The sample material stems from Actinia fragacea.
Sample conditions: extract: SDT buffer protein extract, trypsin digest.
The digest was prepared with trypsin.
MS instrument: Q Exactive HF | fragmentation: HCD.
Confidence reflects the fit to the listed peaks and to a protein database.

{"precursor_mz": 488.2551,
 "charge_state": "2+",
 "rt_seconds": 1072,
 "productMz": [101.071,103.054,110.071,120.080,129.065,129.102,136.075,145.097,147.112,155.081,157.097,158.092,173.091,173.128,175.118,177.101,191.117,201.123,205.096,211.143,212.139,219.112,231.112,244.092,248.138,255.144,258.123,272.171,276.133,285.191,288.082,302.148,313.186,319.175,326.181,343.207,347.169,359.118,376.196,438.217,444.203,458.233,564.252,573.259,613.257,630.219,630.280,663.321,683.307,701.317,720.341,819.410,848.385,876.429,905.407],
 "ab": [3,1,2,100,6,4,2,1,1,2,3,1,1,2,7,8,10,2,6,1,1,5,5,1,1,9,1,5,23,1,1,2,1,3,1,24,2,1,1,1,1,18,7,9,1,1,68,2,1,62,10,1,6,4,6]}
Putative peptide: VGVGVGC(+57.02)ATR 0.90
Modifications: carbamidomethylation on C7
Theoretical neutral mass: 974.4967 Da
Precursor mass error: -1.1 ppm
Intensity explained: 9%
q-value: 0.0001
Protein match: transketolase (LOC116305455, A0A6P8IW28)
Residues: 374-383
Observed mass: 974.496 Da
Assignments: 129.102: a_2, 157.097: b_2, 158.092: y_1-17, 175.118: y_1, 285.191: a_4, 313.186: b_4, 564.252: y_5, 663.321: y_6, 720.341: y_7, 819.410: y_8, 876.429: y_9